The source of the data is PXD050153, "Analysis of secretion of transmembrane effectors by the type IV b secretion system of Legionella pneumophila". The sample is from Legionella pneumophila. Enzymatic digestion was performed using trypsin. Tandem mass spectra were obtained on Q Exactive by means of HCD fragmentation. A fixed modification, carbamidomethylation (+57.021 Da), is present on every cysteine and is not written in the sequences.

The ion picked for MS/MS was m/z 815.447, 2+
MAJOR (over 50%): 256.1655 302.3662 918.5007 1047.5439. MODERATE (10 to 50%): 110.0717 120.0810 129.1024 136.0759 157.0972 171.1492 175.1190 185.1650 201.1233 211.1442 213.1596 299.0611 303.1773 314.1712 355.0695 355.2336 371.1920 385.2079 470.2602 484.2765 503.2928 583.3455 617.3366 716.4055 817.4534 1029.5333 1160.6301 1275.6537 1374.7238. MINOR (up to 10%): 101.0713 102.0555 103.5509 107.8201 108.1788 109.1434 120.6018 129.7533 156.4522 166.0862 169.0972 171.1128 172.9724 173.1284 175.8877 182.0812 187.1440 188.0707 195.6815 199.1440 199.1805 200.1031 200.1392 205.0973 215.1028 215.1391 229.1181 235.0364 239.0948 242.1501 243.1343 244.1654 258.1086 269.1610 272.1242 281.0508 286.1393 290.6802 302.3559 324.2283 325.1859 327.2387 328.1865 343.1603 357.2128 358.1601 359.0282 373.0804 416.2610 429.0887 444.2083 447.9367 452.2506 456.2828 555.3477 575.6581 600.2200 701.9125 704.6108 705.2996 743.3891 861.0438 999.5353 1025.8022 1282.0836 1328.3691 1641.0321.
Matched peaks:
101.0713 imm. Q
102.0555 imm. E
129.1024 a2
157.0972 b2
171.1492 int(VV-CO)
173.1284 int(TV-CO)
175.1190 y1
199.1440 int(VV)
201.1233 int(TV)
215.1028 int(VD)
215.1391 int(IE-CO)
229.1181 int(DI)
242.1501 int(IQ)
243.1343 int(IE)
256.1655 b3
303.1773 y2
314.1712 int(VVD)
327.2387 a4
328.1865 int(VDI)
355.2336 b4
358.1601 int(DIE)
416.2610 y3
452.2506 b5-H2O
470.2602 b5
503.2928 y4
555.3477 a6
583.3455 b6
617.3366 y5
716.4055 y6
817.4534 y7
918.5007 y8
1029.5333 y9-H2O
1047.5439 y9
1160.6301 y10
1275.6537 y11
1374.7238 y12
Top candidate: GVVVDIETTVNSIQR
Confidence in the match: confident, 99%
Modifications: none
Calculated mass: 1628.8733 Da
Share of listed intensity explained: 61%
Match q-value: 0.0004
Protein: Cell division protein FtsA (ftsA, A0AAN5P865)
Residues: 49-63
Species: Legionella pneumophila
Observed mass: 1628.879 Da